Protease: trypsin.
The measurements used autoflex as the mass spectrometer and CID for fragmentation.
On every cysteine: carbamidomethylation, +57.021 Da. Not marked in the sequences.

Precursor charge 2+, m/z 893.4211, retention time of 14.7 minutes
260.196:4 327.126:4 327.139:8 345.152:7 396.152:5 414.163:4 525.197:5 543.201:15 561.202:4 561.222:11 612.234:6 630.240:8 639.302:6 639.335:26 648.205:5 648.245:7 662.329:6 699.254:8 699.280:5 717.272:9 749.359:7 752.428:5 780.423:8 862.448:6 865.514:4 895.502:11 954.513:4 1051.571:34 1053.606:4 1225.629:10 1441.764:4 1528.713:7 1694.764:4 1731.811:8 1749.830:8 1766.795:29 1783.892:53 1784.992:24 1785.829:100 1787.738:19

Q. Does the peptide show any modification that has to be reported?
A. No.

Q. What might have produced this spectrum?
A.
* EQSSESSPTTITYDIK (secure)

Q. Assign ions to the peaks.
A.
260.196 y2
639.335 y5
752.428 y6
954.513 y8
1051.571 y9
1225.629 y11
1528.713 y14
561.222 b5
648.245 b6
327.126 b3-H2O
414.163 b4-H2O
543.201 b5-H2O
630.240 b6-H2O
717.272 b7-H2O
1785.829 precursor